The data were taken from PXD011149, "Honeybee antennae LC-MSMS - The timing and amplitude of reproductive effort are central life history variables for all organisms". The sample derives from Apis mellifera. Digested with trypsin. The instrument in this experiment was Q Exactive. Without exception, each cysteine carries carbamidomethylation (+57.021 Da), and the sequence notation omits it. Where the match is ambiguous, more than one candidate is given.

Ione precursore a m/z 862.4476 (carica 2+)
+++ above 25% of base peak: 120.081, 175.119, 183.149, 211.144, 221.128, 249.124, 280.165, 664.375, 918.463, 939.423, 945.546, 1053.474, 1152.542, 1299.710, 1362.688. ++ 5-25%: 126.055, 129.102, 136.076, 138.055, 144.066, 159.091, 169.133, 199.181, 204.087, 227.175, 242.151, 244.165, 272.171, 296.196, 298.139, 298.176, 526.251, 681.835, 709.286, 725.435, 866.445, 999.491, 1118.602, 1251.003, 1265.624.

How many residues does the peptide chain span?
14 residues in total.

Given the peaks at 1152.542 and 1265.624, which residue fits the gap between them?
The gap equals 113.082 and corresponds to leucine or isoleucine (L/I), which has a residue mass of 113.084.

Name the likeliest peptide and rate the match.
TFLPIVNCDFLQTR
Match confidence: confident

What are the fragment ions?
y8 (1053.474); y11 (1362.688); a2 (221.128); y9 (1152.542); b2 (249.124); LP-CO internal (183.149); LP internal (211.144); y7 (939.423); immonium F (120.081); y5 (664.375); y1 (175.119); y10 (1265.624); LQ internal (242.151); y11²⁺ (681.835)

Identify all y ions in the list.
y1, y5, y7, y8, y9, y10 and y11.

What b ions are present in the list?
b2.

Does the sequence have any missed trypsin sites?
No site was missed.